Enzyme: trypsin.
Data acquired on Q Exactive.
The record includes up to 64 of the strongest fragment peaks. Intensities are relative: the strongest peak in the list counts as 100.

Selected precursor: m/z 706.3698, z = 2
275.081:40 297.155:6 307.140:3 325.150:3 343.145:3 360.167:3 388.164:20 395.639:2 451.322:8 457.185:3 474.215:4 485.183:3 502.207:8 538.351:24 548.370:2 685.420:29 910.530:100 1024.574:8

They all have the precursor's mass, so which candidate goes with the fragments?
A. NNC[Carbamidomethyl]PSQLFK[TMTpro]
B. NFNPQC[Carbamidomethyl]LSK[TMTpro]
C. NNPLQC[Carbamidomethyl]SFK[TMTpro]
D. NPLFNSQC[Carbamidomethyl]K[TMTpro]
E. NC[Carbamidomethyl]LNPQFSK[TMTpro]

The answer is E. For the b and y ions, the match counts are 1 for A, 2 for B, 2 for C, 1 for D and 8 for E.

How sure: 0.99
Explained peaks:
275.08  b2
360.17  a3
388.16  b3
451.32  y1
474.22  a4
485.18  b4-NH3
502.21  b4
538.35  y2
685.42  y3
910.53  y5
1024.57  y6